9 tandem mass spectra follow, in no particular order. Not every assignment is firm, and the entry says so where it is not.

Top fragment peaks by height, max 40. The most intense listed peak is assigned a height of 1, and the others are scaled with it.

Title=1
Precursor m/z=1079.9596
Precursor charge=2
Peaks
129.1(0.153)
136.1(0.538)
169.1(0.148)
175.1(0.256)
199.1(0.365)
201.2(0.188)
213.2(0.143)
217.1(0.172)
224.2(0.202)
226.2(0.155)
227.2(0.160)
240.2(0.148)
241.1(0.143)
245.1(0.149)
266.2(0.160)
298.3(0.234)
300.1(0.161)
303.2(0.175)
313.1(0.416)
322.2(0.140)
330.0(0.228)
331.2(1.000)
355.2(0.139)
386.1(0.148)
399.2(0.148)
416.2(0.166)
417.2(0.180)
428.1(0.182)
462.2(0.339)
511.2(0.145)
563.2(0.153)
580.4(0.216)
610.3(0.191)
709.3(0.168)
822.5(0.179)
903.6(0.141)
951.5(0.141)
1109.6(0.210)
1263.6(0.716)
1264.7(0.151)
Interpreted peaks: no assignments
Peptide call: not identified

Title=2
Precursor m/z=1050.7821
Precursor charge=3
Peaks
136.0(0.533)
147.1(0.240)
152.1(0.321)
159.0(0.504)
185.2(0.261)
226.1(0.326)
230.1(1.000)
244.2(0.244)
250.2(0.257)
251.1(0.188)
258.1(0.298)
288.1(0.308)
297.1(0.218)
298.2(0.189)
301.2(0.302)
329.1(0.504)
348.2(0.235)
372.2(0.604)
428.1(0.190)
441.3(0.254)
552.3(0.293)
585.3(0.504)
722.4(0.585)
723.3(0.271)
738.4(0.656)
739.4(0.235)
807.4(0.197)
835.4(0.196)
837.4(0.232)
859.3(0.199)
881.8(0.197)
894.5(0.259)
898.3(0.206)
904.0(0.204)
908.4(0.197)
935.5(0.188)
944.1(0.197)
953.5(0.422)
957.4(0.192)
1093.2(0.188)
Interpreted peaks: no assignments
Peptide call: none found

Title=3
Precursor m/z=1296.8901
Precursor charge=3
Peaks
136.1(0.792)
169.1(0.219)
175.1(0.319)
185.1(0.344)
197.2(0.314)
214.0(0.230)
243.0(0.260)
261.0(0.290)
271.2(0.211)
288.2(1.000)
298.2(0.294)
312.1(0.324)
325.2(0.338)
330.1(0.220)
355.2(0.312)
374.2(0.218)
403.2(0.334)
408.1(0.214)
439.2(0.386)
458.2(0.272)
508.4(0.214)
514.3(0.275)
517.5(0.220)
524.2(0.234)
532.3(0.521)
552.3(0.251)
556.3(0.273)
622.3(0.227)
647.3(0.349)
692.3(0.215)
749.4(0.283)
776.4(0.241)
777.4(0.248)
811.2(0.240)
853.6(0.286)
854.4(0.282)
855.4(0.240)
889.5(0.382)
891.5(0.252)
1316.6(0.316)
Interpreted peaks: no assignments
Peptide call: unassigned

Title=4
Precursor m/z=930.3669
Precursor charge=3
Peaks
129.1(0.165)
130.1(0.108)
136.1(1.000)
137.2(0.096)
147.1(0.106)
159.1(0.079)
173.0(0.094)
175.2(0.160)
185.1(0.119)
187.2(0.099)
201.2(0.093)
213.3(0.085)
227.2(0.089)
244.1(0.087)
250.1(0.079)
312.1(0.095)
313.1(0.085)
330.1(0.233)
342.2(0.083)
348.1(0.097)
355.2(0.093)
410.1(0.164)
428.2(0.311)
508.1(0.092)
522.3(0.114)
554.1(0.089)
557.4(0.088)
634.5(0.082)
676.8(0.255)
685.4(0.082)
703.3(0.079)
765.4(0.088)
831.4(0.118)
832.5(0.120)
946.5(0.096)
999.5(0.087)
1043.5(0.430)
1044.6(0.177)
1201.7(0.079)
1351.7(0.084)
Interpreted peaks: no assignments
Peptide call: unassigned

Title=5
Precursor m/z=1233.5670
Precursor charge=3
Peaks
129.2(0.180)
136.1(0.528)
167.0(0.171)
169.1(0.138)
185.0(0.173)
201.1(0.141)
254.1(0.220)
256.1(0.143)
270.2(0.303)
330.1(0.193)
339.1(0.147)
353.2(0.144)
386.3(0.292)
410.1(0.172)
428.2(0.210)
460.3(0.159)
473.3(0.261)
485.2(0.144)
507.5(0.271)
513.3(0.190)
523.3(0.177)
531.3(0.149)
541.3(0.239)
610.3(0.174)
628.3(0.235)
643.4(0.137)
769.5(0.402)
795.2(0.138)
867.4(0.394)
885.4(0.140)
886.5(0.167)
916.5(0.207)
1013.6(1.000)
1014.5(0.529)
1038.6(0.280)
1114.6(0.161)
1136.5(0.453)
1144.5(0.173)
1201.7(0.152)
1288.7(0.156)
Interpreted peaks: no assignments
Peptide call: unidentified

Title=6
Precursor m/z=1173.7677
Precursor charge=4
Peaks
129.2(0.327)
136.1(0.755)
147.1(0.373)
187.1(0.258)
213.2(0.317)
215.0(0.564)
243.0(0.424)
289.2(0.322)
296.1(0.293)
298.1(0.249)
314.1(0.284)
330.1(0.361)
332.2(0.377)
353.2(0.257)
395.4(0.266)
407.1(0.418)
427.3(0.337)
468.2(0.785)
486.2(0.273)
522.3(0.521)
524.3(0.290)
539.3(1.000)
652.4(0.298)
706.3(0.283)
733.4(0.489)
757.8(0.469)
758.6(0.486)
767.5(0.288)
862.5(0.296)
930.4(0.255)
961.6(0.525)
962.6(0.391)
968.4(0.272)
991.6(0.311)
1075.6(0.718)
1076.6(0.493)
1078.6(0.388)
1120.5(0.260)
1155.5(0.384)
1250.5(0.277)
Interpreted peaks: no assignments
Peptide call: not identified

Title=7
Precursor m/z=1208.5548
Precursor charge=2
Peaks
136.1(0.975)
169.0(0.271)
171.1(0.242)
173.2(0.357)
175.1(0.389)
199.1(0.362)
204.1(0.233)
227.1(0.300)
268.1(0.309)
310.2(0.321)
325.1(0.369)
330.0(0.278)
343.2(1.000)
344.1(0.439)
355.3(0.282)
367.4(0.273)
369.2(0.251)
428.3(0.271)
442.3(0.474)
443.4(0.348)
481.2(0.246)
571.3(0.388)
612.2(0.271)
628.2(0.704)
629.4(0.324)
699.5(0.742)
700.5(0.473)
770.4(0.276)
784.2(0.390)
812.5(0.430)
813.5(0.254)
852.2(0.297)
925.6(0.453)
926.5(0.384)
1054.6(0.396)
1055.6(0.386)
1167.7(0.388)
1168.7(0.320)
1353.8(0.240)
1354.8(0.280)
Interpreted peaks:
175.1 y1 +R
343.2 y3 +PA
442.3 y4 +V
571.3 y5 +E
628.2 y6 +G
699.5 y7 +A
812.5 y8 +L
925.6 y9 +L
1054.6 y10 +E
1167.7 y11 +L
1353.8 y13 +GE
173.2 b2 +TA
325.1 y3-H2O
268.1 b3-H2O
770.4 b7-H2O
355.3 a4
629.4 y6 isotope
813.5 y8 isotope
1168.7 y11 isotope
Peptide call: TALPT[Phospho]S[Phospho]GSSTGELELLAGEVPAR
Estimated confidence: 10%
Other contenders: TALPTS[Phospho]GS[Phospho]STGELELLAGEVPAR 10%; TALPTSGS[Phospho]S[Phospho]TGELELLAGEVPAR 10%; TALPTS[Phospho]GSS[Phospho]TGELELLAGEVPAR 10%

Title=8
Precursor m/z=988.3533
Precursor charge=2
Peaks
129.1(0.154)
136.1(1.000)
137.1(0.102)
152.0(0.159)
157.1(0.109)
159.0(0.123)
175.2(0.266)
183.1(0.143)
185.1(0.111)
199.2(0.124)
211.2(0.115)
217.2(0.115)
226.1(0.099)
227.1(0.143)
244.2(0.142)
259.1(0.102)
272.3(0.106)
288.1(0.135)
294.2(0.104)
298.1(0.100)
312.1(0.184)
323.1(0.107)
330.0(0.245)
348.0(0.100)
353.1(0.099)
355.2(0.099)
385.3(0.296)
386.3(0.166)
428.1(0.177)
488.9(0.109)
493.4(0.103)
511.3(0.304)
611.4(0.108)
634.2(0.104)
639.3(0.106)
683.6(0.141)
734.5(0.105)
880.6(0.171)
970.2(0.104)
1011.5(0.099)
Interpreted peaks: no assignments
Peptide call: unidentified

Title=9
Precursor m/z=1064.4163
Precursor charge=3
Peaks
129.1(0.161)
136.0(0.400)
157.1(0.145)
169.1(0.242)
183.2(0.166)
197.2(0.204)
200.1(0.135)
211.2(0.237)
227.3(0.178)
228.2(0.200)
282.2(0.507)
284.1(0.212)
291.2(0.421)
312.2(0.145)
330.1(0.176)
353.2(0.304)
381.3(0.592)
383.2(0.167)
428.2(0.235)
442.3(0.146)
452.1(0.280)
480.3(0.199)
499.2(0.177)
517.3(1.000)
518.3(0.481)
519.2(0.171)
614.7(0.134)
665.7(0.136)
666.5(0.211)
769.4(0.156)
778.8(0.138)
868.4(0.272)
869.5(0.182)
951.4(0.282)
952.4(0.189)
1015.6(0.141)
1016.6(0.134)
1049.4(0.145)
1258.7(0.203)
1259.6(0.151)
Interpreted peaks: no assignments
Peptide call: no confident match

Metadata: Biological source: Mus musculus. The spectra were recorded on Orbitrap Fusion Lumos. Low-resolution MS/MS; allow 0.5 m/z on fragment masses.